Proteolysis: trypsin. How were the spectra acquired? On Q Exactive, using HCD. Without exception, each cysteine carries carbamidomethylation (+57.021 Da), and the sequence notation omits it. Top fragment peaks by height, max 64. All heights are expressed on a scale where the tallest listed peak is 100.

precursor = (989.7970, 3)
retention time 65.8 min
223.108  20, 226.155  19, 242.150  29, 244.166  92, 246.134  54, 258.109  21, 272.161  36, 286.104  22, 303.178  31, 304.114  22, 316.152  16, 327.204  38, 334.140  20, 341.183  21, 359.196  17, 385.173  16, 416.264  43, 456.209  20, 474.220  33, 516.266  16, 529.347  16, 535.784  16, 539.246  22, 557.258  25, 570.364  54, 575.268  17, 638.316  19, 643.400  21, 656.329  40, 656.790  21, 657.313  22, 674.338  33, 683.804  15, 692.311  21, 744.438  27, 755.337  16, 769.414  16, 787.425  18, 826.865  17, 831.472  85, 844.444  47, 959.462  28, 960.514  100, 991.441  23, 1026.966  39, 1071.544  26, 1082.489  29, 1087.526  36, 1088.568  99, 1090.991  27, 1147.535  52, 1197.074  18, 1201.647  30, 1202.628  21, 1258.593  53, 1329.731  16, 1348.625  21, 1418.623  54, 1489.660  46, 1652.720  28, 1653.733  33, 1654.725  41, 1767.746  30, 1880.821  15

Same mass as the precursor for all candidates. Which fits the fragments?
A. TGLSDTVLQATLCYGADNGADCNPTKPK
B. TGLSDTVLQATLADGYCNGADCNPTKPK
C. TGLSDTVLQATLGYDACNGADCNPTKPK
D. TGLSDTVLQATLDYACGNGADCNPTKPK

Answer: D
The counts of b and y ions that match are 19 for A, 19 for B, 19 for C and 24 for D.

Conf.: 99%
Ions assigned: 244.166 [y2]; 1418.623 [y13]; 570.364 [y5]; 1258.593 [y12]; 1147.535 [y21(2+)]; 844.444 [y7]; 1489.660 [y14]; 1654.725 [y15+2i]; 656.329 [b7-H2O]; 1026.966 [y19(2+)]; 327.204 [int(PTK)]; 1087.526 [y10]; 272.161 [b3]; 1653.733 [y15+i]; 674.338 [b7]; 474.220 [b5]; 1767.746 [y16]; 1082.489 [y20-NH3(2+)]; 242.150 [int(LQ)]; 1652.720 [y15]; 959.462 [y8]; 1090.991 [y20(2+)]; 557.258 [b6-H2O]; 991.441 [y18(2+)]; 304.114 [int(SDT)]; 286.104 [int(SDT-H2O)]; 341.183 [b4-H2O]; 1348.625 [y25(2+)]; 456.209 [b5-H2O]; 226.155 [y2-H2O]; 1197.074 [y22(2+)]; 787.425 [b8]; 359.196 [b4]; 575.268 [b6]; 826.865 [y15(2+)]; 316.152 [int(LSD)]; 769.414 [b8-H2O]; 1880.821 [y17]